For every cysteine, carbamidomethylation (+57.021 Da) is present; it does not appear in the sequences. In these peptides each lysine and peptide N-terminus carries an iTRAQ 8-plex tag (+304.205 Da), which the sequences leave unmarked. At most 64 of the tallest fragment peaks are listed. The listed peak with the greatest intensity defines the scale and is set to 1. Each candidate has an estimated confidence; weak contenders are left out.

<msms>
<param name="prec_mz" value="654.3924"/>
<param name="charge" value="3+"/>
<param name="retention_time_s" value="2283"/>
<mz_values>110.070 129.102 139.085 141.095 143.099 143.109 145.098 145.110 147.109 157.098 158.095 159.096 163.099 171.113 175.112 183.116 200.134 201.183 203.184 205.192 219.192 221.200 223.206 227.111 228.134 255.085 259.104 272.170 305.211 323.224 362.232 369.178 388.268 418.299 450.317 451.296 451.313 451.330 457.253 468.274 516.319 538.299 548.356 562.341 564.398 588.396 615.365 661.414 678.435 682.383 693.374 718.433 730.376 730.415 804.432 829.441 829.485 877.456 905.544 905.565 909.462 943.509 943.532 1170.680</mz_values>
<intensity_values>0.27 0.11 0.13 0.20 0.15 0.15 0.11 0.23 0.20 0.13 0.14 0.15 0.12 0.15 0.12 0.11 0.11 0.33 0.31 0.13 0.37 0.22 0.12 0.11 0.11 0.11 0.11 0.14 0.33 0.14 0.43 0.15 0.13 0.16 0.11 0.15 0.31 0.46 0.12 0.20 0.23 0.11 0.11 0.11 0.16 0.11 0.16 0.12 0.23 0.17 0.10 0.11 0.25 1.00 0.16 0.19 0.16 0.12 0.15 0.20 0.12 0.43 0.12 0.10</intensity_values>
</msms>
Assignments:
- 228.134: int(LGG)
- 305.211: tag ion
- 362.232: b1
- 451.313: y1
- 564.398: y2
- 615.365: b4
- 661.414: y3-NH3
- 678.435: y3
- 730.415: b5
- 829.485: b6
- 905.565: y6
- 943.509: b7
First choice: GPGVDVNLGGLNLK (99%)
Mods: only the fixed ones
Monoisotopic mass: 1960.1567 Da
Precursor error: -0.7 ppm
Bonds covered: 9 of 13
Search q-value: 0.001
Protein: AHNAK nucleoprotein (AHNAK, A0ABI8ARF9)
Residues: 5346-5359
Observed mass: 1960.155 Da

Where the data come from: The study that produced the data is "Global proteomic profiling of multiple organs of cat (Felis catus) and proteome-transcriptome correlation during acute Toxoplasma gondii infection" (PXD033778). Material from Felis catus was analysed. Conditions of this sample: time: 7 days post-infection. Enzymatic digestion was performed using trypsin. Measurements were performed with TripleTOF 5600 as the instrument.